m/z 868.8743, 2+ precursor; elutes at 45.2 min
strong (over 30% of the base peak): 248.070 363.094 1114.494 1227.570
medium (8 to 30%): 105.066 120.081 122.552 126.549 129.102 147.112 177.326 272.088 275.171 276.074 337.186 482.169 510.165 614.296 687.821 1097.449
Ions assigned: 147.112 y_1, 275.171 y_2, 1114.494 y_9, 1227.570 y_10, 614.296 y_10++, 687.821 y_11++, 248.070 b_2, 363.094 b_3, 510.165 b_4, 129.102 y_1-H2O, 1097.449 y_9-NH3, 482.169 a_4, 120.081 immonium F
Candidate: SC[+57.0215]DFLSSFRDSC[+57.0215]QK
Chance of being right: 90%
Alternatives: none in contention
Elemental formula: C71H109N21O26S2
Monoisotopic mass: 1735.7294 Da
Share of listed intensity explained: 78%
Cleavages seen: 6 of 13
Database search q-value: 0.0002
Protein match: Serpin B6 (SERPINB6, P35237)
Residues: 99-112
Protein's organism: Homo sapiens
Order not fixed by the main ion series: S1-C2, S6-C12

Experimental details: The sample derives from Homo sapiens. Protein digestion was performed with trypsin. The instrument in this experiment was Q Exactive HF.